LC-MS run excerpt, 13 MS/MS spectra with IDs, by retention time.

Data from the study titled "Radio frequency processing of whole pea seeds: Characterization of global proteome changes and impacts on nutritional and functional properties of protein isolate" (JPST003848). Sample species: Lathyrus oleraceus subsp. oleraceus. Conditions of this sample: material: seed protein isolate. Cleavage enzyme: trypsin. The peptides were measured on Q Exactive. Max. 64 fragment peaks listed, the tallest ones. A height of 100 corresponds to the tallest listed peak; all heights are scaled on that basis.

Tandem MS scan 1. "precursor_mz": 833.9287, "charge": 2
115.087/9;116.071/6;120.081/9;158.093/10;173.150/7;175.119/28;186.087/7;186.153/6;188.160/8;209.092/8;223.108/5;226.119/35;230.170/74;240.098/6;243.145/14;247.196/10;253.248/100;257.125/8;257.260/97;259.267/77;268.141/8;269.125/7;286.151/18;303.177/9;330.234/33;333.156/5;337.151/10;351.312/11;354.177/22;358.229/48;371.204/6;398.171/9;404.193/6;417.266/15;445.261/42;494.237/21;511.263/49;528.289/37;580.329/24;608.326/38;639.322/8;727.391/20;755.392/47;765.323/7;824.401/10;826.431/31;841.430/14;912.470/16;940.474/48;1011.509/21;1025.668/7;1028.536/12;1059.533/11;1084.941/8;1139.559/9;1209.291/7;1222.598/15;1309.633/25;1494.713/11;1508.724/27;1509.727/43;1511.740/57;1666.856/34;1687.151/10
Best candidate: [TMT6plex]-QSYFANAQPQQR - high
Annotated peaks:
- y(1)+ +R, 175.119
- y(2)+ +Q, 303.177
- y(4)+ +PQ, 528.289
- y(6)+ +AQ, 727.391
- y(7)+ +N, 841.430
- y(8)+ +A, 912.470
- y(9)+ +F, 1059.533
- y(10)+ +Y, 1222.598
- y(11)+ +S, 1309.633
- b(1)+ +[TMT6plex]-Q, 358.229
- b(2)+ +S, 445.261
- b(3)+ +Y, 608.326
- b(4)+ +F, 755.392
- b(5)+ +A, 826.431
- b(6)+ +N, 940.474
- b(7)+ +A, 1011.509
- b(8)+ +Q, 1139.559
- y(1)-NH3+, 158.093
- y(2)-NH3+, 286.151
- y(4)-NH3+, 511.263
- y(5)-NH3+, 639.322
- y(7)-NH3+, 824.401
- a(1)+, 330.234
- a(2)+, 417.266
- a(3)+, 580.329
- precursor+, 1666.856
- AN internal, 186.087
- QP internal, 226.119
- QQ internal, 257.125
- FAN internal, 333.156
- QPQ internal, 354.177
- SYF internal, 398.171
- FANA internal, 404.193
- imm(F), 120.081
- intact tag, 230.170

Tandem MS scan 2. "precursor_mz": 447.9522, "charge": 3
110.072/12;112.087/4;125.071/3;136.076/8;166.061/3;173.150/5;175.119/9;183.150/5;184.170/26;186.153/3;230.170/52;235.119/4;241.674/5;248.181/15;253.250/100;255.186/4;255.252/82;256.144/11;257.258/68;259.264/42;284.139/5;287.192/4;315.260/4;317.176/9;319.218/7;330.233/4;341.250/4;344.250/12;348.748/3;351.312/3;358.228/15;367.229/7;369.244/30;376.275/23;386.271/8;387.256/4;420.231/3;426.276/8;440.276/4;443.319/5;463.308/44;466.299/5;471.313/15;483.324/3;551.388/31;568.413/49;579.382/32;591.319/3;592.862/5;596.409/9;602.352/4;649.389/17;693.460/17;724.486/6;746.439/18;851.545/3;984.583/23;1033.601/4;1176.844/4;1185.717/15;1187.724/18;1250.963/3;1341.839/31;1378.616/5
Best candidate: [TMT6plex]-RPIPWSK[TMT6plex] - high
Annotated peaks:
- y(1)+ +K[TMT6plex], 376.275
- y(2)+ +S, 463.308
- y(3)+ +W, 649.389
- y(4)+ +P, 746.439
- b(1)+ +[TMT6plex]-R, 386.271
- b(2)+ +P, 483.324
- b(3)+ +I, 596.409
- b(4)+ +P, 693.460
- b(5)++ +W, 440.276
- b(2)-NH3+, 466.299
- b(3)-NH3+, 579.382
- a(3)+, 568.413
- precursor+, 1341.839
- imm(R-NH3), 112.087
- intact tag, 230.170

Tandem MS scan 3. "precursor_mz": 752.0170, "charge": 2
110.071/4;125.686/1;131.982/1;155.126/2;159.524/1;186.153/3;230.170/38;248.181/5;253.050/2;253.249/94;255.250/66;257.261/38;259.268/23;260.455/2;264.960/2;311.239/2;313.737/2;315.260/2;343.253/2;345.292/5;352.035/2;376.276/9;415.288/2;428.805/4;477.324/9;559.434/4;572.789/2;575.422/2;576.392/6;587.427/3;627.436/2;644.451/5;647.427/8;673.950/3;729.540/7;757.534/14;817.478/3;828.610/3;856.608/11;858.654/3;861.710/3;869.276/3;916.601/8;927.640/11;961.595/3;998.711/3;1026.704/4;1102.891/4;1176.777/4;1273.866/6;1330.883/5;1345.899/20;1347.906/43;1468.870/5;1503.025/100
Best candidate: [TMT6plex]-K[TMT6plex]GLVAVTK[TMT6plex] - high
Annotated peaks:
- y(1)+ +K[TMT6plex], 376.276
- y(2)+ +T, 477.324
- y(3)+ +V, 576.392
- y(4)+ +A, 647.427
- y(7)+ +GLV, 916.601
- b(1)+ +[TMT6plex]-K[TMT6plex], 587.427
- b(2)+ +G, 644.451
- b(3)+ +L, 757.534
- b(4)+ +V, 856.608
- b(4)++, 428.805
- b(5)+ +A, 927.640
- b(6)+ +V, 1026.704
- a(1)+, 559.434
- a(3)+, 729.540
- a(4)+, 828.610
- a(6)+, 998.711
- precursor+, 1503.025
- intact tag, 230.170

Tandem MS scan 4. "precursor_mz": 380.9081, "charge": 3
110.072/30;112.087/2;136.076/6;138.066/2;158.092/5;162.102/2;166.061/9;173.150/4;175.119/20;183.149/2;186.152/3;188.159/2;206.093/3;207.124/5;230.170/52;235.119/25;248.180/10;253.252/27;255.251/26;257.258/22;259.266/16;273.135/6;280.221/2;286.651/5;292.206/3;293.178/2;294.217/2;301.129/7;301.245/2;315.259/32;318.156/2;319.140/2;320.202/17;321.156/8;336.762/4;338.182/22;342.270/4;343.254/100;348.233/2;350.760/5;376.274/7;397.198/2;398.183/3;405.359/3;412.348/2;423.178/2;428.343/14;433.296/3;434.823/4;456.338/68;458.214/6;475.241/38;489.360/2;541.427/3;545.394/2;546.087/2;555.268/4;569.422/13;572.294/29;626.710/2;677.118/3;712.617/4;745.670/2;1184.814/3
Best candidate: [TMT6plex]-LLLPHYR - high
Annotated peaks:
- y(1)+ +R, 175.119
- y(2)+ +Y, 338.182
- y(3)+ +H, 475.241
- y(4)+ +P, 572.294
- y(4)++, 286.651
- b(1)+ +[TMT6plex]-L, 343.254
- b(2)+ +L, 456.338
- b(3)+ +L, 569.422
- y(1)-NH3+, 158.092
- y(2)-NH3+, 321.156
- y(3)-NH3+, 458.214
- y(4)-NH3+, 555.268
- a(1)+, 315.259
- a(2)+, 428.343
- a(3)+, 541.427
- PH-CO internal, 207.124
- PH internal, 235.119
- HY-CO internal, 273.135
- HY internal, 301.129
- PHY internal, 398.183
- imm(H), 110.072
- imm(R-NH3), 112.087
- imm(Y), 136.076
- intact tag, 230.170

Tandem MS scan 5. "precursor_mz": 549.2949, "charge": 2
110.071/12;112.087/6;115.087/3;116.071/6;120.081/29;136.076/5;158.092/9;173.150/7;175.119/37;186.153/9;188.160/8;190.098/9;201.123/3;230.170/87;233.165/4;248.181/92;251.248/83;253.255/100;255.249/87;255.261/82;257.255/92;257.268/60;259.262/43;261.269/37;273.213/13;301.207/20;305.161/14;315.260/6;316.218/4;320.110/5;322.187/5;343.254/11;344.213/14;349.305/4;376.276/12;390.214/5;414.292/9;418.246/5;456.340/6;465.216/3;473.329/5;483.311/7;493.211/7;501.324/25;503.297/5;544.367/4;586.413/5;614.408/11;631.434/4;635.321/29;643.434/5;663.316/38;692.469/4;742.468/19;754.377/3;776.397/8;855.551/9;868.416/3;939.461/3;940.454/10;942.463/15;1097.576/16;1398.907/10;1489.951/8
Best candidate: [+229.1629]-NC[+45.9877]GIIFR - fairly high
Annotated peaks:
- y(1)+ +R, 175.119
- y(2)+ +F, 322.187
- y(6)+, 754.377
- b(1)+ +[+229.1629]-N, 344.213
- b(2)+ +C[+45.9877], 493.211
- b(4)+ +GI, 663.316
- b(5)+ +I, 776.397
- y(1)-NH3+, 158.092
- y(2)-NH3+, 305.161
- y(3)-NH3+, 418.246
- a(1)+, 316.218
- a(2)+, 465.216
- a(4)+, 635.321
- precursor+, 1097.576
- imm(R-NH3), 112.087
- imm(F), 120.081
- intact tag, 230.170

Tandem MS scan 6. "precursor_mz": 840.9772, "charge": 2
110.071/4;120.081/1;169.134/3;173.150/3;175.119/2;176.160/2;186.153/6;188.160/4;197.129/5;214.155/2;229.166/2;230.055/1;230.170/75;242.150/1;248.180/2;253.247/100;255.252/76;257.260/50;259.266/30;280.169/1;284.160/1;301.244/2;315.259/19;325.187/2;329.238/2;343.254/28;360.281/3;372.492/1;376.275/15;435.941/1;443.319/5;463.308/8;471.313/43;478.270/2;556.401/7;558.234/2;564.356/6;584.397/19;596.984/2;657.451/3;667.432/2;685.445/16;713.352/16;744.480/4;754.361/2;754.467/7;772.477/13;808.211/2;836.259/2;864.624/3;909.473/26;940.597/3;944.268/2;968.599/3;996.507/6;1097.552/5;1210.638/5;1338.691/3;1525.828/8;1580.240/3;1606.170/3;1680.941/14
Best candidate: [+229.1629]-LQLTSPVC[+45.9877]TSK[+229.1629] - fairly high
Annotated peaks:
- y(1)+ +K[+229.1629], 376.275
- y(2)+ +S, 463.308
- y(3)+ +T, 564.356
- y(4)+ +C[+45.9877], 713.352
- y(6)+ +PV, 909.473
- y(7)+ +S, 996.507
- y(8)+ +T, 1097.552
- y(9)+ +L, 1210.638
- y(10)+ +Q, 1338.691
- b(1)+ +[+229.1629]-L, 343.254
- b(2)+ +Q, 471.313
- b(3)+ +L, 584.397
- b(4)+ +T, 685.445
- b(5)+ +S, 772.477
- b(7)+ +PV, 968.599
- b(4)-H2O+, 667.432
- b(5)-H2O+, 754.467
- a(1)+, 315.259
- a(2)+, 443.319
- a(3)+, 556.401
- a(4)+, 657.451
- a(5)+, 744.480
- a(7)+, 940.597
- precursor+, 1680.941
- SPV internal, 284.160
- intact tag, 230.170

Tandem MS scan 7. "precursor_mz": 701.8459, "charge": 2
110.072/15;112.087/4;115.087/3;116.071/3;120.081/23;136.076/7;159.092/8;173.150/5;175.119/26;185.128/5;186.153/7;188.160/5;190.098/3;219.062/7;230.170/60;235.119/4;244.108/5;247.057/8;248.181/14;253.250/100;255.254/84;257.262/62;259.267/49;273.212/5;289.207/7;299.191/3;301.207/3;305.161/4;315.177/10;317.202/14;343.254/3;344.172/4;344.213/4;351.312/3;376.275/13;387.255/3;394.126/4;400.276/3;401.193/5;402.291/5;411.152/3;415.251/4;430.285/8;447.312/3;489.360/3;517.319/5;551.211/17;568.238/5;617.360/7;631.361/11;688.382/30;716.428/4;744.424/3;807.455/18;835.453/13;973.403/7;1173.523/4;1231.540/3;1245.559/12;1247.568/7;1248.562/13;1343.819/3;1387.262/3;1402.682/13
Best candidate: [+229.1629]-SISNGFPC[+45.9877]FR - fairly high
Annotated peaks:
- y(1)+ +R, 175.119
- y(4)+ +PC[+45.9877]F, 568.238
- y(8)+, 973.403
- b(1)+ +[+229.1629]-S, 317.202
- b(2)+ +I, 430.285
- b(3)+ +S, 517.319
- b(4)+ +N, 631.361
- b(5)+ +G, 688.382
- b(6)+ +F, 835.453
- y(2)-NH3+, 305.161
- y(4)-NH3+, 551.211
- a(1)+, 289.207
- a(2)+, 402.291
- a(6)+, 807.455
- precursor+, 1402.682
- FPC[+45.9877] internal, 394.126
- imm(R-NH3), 112.087
- imm(F), 120.081
- intact tag, 230.170

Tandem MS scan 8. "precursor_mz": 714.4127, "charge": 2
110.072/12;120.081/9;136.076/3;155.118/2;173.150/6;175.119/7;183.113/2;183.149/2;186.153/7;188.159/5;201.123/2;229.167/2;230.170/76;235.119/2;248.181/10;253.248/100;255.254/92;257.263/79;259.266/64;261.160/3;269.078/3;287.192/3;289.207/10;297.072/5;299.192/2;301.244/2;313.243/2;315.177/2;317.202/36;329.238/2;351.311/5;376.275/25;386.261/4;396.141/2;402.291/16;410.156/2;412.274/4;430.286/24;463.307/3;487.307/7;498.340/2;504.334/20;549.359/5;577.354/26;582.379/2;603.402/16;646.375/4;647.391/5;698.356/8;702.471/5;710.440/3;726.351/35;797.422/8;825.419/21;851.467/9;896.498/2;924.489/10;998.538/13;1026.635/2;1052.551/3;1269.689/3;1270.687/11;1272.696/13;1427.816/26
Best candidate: [+229.1629]-SIFC[+45.9877]VVQK[+229.1629] - fairly high
Annotated peaks:
- y(1)+ +K[+229.1629], 376.275
- y(2)+ +Q, 504.334
- y(3)+ +V, 603.402
- y(4)+ +V, 702.471
- y(5)+ +C[+45.9877], 851.467
- y(6)+ +F, 998.538
- b(1)+ +[+229.1629]-S, 317.202
- b(2)+ +I, 430.286
- b(3)+ +F, 577.354
- b(4)+ +C[+45.9877], 726.351
- b(5)+ +V, 825.419
- b(6)+ +V, 924.489
- b(7)+ +Q, 1052.551
- y(2)-NH3+, 487.307
- b(2)-H2O+, 412.274
- a(1)+, 289.207
- a(2)+, 402.291
- a(3)+, 549.359
- a(4)+, 698.356
- a(5)+, 797.422
- a(6)+, 896.498
- precursor+, 1427.816
- FC[+45.9877]V internal, 396.141
- IFC[+45.9877] internal, 410.156
- imm(F), 120.081
- intact tag, 230.170

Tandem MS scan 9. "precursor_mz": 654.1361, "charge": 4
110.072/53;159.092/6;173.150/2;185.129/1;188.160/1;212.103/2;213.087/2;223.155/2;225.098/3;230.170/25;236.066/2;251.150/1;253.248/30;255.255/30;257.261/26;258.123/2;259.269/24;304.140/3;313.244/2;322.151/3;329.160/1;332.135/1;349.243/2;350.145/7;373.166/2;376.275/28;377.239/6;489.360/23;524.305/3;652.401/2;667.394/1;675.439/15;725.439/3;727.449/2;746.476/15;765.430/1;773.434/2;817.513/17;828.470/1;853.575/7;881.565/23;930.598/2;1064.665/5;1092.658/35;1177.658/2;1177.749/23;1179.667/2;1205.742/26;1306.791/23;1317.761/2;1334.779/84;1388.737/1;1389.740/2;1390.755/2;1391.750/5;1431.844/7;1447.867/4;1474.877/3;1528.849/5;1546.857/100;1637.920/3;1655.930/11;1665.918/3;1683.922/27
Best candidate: [TMT6plex]-FFK[TMT6plex]PNLEPDHLAAWLK[TMT6plex] - high
Annotated peaks:
- y(1)+ +K[TMT6plex], 376.275
- y(2)+ +L, 489.360
- y(3)+ +W, 675.439
- y(4)+ +A, 746.476
- y(5)+ +A, 817.513
- y(6)+ +L, 930.598
- b(1)+ +[TMT6plex]-F, 377.239
- b(2)+ +F, 524.305
- b(3)+ +K[TMT6plex], 881.565
- b(5)+ +PN, 1092.658
- b(6)+ +L, 1205.742
- b(7)+ +E, 1334.779
- b(8)+ +P, 1431.844
- b(9)+ +D, 1546.857
- b(10)+ +H, 1683.922
- y(10)-NH3+, 1391.750
- b(7)-NH3+, 1317.761
- b(9)-H2O+, 1528.849
- b(9)-NH3++, 765.430
- b(10)-H2O+, 1665.918
- a(1)+, 349.243
- a(3)+, 853.575
- a(5)+, 1064.665
- a(6)+, 1177.749
- a(7)+, 1306.791
- a(10)+, 1655.930
- LA internal, 185.129
- PN internal, 212.103
- PD internal, 213.087
- HL-CO internal, 223.155
- HL internal, 251.150
- AW internal, 258.123
- AAW internal, 329.160
- PDH internal, 350.145
- imm(H), 110.072
- imm(W), 159.092
- intact tag, 230.170

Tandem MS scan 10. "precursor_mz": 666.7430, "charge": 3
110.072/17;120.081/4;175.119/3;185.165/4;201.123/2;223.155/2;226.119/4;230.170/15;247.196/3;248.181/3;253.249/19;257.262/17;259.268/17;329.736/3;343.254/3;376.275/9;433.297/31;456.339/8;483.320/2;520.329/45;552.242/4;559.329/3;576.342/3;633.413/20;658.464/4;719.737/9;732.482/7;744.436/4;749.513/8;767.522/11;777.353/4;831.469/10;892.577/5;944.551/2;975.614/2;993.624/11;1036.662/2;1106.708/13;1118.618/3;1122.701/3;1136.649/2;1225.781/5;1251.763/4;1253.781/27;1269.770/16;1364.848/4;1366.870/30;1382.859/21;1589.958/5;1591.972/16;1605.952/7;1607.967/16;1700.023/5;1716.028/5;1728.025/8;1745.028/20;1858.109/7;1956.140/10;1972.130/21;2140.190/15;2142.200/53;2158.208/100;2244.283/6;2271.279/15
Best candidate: [TMT6plex]-LLPLTISSLSSQAIAVR - fairly high
Annotated peaks:
- y(1)+ +R, 175.119
- y(7)+, 744.436
- y(8)+ +S, 831.469
- y(9)+ +L, 944.551
- y(11)+ +SS, 1118.618
- b(1)+ +[TMT6plex]-L, 343.254
- b(2)+ +L, 456.339
- b(5)+ +PLT, 767.522
- b(5)-H2O+, 749.513
- b(8)-H2O+, 1036.662
- intact tag, 230.170

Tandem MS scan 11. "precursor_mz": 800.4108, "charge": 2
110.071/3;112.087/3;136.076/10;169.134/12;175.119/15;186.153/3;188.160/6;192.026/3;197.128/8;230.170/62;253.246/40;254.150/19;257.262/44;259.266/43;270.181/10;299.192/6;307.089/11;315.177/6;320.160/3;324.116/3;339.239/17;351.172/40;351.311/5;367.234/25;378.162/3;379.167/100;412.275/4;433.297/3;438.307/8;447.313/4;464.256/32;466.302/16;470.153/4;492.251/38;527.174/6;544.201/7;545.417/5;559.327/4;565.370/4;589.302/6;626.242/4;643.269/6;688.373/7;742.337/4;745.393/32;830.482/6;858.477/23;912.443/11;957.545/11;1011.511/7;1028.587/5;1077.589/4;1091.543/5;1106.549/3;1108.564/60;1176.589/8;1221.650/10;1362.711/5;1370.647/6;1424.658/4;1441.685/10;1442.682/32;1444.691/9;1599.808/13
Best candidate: [+229.1629]-C[+45.9877]IPVGLVVGYC[+45.9877]R - fairly high
Annotated peaks:
- y(1)+ +R, 175.119
- y(2)+ +C[+45.9877], 324.116
- y(4)+ +GY, 544.201
- y(5)+ +V, 643.269
- y(6)+ +V, 742.337
- y(8)+ +GL, 912.443
- y(9)+ +V, 1011.511
- y(10)+ +P, 1108.564
- y(11)+ +I, 1221.650
- b(1)+ +[+229.1629]-C[+45.9877], 379.167
- b(2)+ +I, 492.251
- b(3)+ +P, 589.302
- b(4)+ +V, 688.373
- b(5)+ +G, 745.393
- b(6)+ +L, 858.477
- b(7)+ +V, 957.545
- y(2)-NH3+, 307.089
- y(3)-NH3+, 470.153
- y(4)-NH3+, 527.174
- y(5)-NH3+, 626.242
- y(10)-NH3+, 1091.543
- a(1)+, 351.172
- a(2)+, 464.256
- a(6)+, 830.482
- precursor+, 1599.808
- PV-CO internal, 169.134
- PV internal, 197.128
- PVG internal, 254.150
- VGL internal, 270.181
- VGY internal, 320.160
- IPVG internal, 367.234
- PVGLV internal, 466.302
- PVGLVV internal, 565.370
- imm(R-NH3), 112.087
- imm(Y), 136.076
- intact tag, 230.170

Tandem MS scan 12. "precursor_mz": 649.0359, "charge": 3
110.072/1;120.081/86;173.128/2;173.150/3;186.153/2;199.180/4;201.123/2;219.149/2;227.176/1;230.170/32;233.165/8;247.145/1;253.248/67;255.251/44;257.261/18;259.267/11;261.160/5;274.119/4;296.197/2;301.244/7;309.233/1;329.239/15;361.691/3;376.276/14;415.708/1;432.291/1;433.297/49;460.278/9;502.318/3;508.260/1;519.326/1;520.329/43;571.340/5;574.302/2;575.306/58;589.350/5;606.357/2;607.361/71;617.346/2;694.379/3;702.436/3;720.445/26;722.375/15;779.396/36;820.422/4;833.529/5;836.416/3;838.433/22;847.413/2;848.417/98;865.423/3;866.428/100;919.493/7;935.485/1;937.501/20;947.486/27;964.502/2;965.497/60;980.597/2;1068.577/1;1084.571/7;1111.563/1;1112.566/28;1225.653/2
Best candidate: [TMT6plex]-VMDFGSVFLLSSGK[TMT6plex] - high
Annotated peaks:
- y(1)+ +K[TMT6plex], 376.276
- y(2)+ +G, 433.297
- y(3)+ +S, 520.329
- y(4)+ +S, 607.361
- y(5)+ +L, 720.445
- y(6)+ +L, 833.529
- y(7)+ +F, 980.597
- b(1)+ +[TMT6plex]-V, 329.239
- b(2)+ +M, 460.278
- b(3)+ +D, 575.306
- b(4)+ +F, 722.375
- b(5)+ +G, 779.396
- b(6)+ +S, 866.428
- b(7)+ +V, 965.497
- b(8)+ +F, 1112.566
- b(9)+ +L, 1225.653
- y(3)-H2O+, 502.318
- y(4)-H2O+, 589.350
- y(5)-H2O+, 702.436
- b(6)-H2O+, 848.417
- b(7)-H2O+, 947.486
- a(1)+, 301.244
- a(4)+, 694.379
- a(6)+, 838.433
- a(7)+, 937.501
- a(8)+, 1084.571
- LS-CO internal, 173.128
- LL-CO internal, 199.180
- LS internal, 201.123
- VF-CO internal, 219.149
- LL internal, 227.176
- FL-CO internal, 233.165
- VF internal, 247.145
- FL internal, 261.160
- imm(F), 120.081
- intact tag, 230.170

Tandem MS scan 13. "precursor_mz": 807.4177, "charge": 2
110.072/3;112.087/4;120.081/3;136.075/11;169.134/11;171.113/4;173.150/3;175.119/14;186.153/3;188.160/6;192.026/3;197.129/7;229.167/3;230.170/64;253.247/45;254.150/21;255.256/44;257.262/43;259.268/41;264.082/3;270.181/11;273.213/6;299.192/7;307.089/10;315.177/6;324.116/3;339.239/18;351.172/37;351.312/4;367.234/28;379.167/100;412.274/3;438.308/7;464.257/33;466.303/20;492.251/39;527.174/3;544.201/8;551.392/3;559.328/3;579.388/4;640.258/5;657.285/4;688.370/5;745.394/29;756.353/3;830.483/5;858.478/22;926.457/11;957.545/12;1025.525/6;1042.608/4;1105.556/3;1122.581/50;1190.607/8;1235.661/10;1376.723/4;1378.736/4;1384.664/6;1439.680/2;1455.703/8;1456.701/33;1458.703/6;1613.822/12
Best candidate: [+229.1629]-C[+45.9877]IPVGLVIGYC[+45.9877]R - fairly high
Annotated peaks:
- y(1)+ +R, 175.119
- y(2)+ +C[+45.9877], 324.116
- y(4)+ +GY, 544.201
- y(5)+ +I, 657.285
- y(6)+ +V, 756.353
- y(8)+ +GL, 926.457
- y(9)+ +V, 1025.525
- y(10)+ +P, 1122.581
- y(11)+ +I, 1235.661
- b(1)+ +[+229.1629]-C[+45.9877], 379.167
- b(2)+ +I, 492.251
- b(4)+ +PV, 688.370
- b(5)+ +G, 745.394
- b(6)+ +L, 858.478
- b(7)+ +V, 957.545
- y(2)-NH3+, 307.089
- y(4)-NH3+, 527.174
- y(5)-NH3+, 640.258
- y(10)-NH3+, 1105.556
- a(1)+, 351.172
- a(2)+, 464.257
- a(6)+, 830.483
- precursor+, 1613.822
- PV-CO internal, 169.134
- GL internal, 171.113
- PV internal, 197.129
- PVG internal, 254.150
- VGL internal, 270.181
- IPVG internal, 367.234
- PVGLV internal, 466.303
- PVGLVI internal, 579.388
- imm(R-NH3), 112.087
- imm(Y), 136.075
- intact tag, 230.170